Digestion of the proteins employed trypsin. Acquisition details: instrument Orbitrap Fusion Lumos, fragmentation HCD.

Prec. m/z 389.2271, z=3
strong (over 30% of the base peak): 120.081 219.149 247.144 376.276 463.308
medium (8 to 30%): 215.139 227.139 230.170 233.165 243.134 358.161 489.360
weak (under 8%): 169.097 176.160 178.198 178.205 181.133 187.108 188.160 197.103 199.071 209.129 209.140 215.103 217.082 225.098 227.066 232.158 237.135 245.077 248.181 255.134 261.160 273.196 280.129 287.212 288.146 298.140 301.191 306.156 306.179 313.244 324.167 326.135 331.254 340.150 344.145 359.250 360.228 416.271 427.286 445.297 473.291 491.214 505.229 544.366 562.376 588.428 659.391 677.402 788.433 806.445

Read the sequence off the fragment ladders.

The precursor's neutral mass is 1164.659 Da, given m/z 389.2271 and charge 3+.

y-ion ladder, read starting at the C-terminus, from H2O plus a proton (19.018):
y1 376.276: +357.258 = K(+229.16)
y2 463.308: +87.032 = S
y3 562.376: +99.068 = V
y4 677.402: +115.026 = D
y5 806.445: +129.043 = E
What remains between the final y ion and the whole peptide (MH+)? 359.22 = a gap of unknown composition

b series, N-terminal end first, starting from the mass of a proton (1.007):
b2 247.144: +246.137 = maybe F + V; order not shown
b3 360.228: +113.084 = L/I

That gives {246.137}LEDVSK(tmt); these steps do not settle the rest. L is written for L/I.

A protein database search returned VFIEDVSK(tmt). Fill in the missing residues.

- VF: calculated 246.137, observed 246.137
Calculated mass 1164.659 Da; observed 1164.659 Da.

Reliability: 99%
Peak annotations:
376.276: y1
463.308: y2
232.158: y2²⁺
562.376: y3
677.402: y4
806.445: y5
247.144: b2
360.228: b3
359.250: y1-NH3
445.297: y2-H2O
544.366: y3-H2O
659.391: y4-H2O
788.433: y5-H2O
219.149: a2
169.097: internal VS-H2O
187.108: internal VS
215.103: internal DV
215.139: internal IE-CO
217.082: internal ED-CO
227.066: internal ED-H2O
233.165: internal FI-CO
243.134: internal IE
245.077: internal ED
261.160: internal FI
326.135: internal EDV-H2O
340.150: internal IED-H2O
344.145: internal EDV
358.161: internal IED
505.229: internal FIED
120.081: imm. F
230.170: whole tag